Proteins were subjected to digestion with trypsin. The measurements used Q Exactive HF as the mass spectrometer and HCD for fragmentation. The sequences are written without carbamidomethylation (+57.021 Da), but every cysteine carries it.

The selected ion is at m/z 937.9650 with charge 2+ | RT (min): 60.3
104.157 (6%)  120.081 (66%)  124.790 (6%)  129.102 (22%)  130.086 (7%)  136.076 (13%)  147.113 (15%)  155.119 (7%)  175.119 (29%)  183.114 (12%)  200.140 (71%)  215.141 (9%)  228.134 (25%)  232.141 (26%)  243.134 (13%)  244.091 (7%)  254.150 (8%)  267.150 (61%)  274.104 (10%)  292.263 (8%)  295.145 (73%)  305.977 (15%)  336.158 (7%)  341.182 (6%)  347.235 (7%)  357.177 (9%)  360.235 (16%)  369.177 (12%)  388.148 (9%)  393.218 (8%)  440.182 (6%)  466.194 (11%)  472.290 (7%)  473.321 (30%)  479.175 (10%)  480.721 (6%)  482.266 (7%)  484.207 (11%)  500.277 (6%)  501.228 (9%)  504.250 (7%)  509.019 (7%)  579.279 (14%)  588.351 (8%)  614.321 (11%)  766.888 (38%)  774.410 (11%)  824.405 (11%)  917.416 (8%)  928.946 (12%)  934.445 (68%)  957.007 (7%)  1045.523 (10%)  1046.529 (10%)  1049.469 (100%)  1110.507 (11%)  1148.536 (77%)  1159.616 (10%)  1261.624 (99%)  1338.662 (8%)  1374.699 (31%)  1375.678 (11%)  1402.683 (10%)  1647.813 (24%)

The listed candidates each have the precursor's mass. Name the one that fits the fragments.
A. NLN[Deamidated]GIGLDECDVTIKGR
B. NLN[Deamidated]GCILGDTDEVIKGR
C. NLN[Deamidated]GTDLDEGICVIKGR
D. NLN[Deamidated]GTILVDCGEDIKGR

Best fit: D
Matched b and y ion counts: 8 for A, 8 for B, 10 for C and 17 for D.

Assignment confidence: 99%
Assigned peaks: y9 = 1049.469; y11 = 1261.624; y10 = 1148.536; a2 = 200.140; y8 = 934.445; y14^2 = 766.888; y12 = 1374.699; y4 = 473.321; y1 = 175.119; y2 = 232.141; b2 = 228.134; y15 = 1647.813; y3 = 360.235; b6 = 614.321; b5-NH3 = 484.207; y7 = 774.410; y15^2 = 824.405; internal N[Deamidated]GT = 274.104; internal TI = 215.141; b5 = 501.228; y8-NH3 = 917.416; y5 = 588.351